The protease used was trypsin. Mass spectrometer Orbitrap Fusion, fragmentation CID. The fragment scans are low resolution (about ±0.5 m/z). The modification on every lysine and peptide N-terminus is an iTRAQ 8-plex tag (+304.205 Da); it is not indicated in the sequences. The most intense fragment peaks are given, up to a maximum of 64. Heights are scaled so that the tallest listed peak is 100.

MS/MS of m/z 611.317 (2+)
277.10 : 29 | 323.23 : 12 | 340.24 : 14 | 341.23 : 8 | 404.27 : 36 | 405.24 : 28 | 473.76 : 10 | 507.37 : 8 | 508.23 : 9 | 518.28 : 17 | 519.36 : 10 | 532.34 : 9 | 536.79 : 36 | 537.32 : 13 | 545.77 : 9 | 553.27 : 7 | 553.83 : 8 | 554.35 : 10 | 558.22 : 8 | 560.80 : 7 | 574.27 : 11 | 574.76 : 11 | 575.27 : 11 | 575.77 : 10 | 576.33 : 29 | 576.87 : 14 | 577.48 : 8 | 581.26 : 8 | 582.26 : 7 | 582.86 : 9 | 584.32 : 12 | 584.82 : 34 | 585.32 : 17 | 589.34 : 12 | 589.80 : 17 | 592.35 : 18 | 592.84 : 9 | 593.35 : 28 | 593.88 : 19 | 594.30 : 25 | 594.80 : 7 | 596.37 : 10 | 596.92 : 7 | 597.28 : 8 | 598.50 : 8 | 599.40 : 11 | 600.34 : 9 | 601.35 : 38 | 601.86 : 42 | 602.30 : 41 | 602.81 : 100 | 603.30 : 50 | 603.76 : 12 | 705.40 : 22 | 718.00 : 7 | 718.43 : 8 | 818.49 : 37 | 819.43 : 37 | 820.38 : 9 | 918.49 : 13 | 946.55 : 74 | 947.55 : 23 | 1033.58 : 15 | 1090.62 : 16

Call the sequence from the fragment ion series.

Since the precursor at m/z 611.317 has charge 2+, its neutral mass is 1220.619 Da.

With water plus a proton (19.018) as the starting point, the y ladder from the C-terminus reads:
y(n) 277.10: +258.08 = a gap consistent with E + E
y(n) 405.24: +128.14 = Q
y(n) 518.28: +113.04 = L/I
y(n) 589.34: +71.06 = A
y(n) 818.49: +229.15 = tentatively D + N, or Q + T, order unknown
The gap from the last y ion to the whole peptide (MH+) is 403.14, which corresponds to V with the terminal +304.21

b series, reading in from the N-terminus, initial value a proton (1.007):
b1 404.27: +403.26 = V with the terminal +304.21
b2 519.36: +115.09 = D

The complement of y 589.34 lies 113.93 from b 519.36: N

From these steps alone: VDNALQ<258.08>. L = Leu or Ile.

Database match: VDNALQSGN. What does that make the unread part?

SGN accounts for the 258.08 gap (calc. 258.096).
The whole peptide comes to 1220.630 Da, against 1220.619 measured.

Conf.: 0.95
Matched peaks: y3 at 277.10 | y4 at 405.24 | y5 at 518.28 | y6 at 589.34 | y8 at 818.49 | b1 at 404.27 | b2 at 519.36 | parent-H2O²⁺ at 602.81 | parent-NH3²⁺ at 603.30